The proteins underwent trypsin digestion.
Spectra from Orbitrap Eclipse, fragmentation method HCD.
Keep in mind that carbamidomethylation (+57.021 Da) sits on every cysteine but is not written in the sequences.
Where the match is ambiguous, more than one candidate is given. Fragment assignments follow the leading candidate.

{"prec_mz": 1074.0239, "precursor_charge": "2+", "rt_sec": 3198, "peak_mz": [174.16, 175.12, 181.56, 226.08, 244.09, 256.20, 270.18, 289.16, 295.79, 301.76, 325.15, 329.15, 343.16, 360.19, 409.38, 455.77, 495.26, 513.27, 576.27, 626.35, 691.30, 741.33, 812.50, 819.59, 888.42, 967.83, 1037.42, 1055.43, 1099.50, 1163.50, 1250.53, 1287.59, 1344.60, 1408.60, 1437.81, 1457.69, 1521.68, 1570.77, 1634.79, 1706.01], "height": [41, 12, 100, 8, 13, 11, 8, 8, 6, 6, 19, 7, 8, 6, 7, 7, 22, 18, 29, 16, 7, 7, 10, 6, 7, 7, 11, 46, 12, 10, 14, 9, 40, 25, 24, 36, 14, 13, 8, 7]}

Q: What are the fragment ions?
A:
175.12 y1 +R
289.16 y2 +N
576.27 y5 +SAE
691.30 y6 +D
1163.50 y10
1250.53 y11 +S
1408.60 y13 +GT
1521.68 y14 +L
1634.79 y15 +I
244.09 b2 +EN
343.16 b3 +V
513.27 b4 +K[+42.0106]
626.35 b5 +I
1099.50 y10-CH4SO
1287.59 y12-CH4SO
1344.60 y13-CH4SO
1457.69 y14-CH4SO
1570.77 y15-CH4SO
226.08 b2-H2O
325.15 b3-H2O
495.26 b4-H2O

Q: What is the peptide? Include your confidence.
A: ENVK[+42.0106]ILGTSPDM[+15.9949]IDSAENR
Certainty: very strong, 99%
Close rivals: none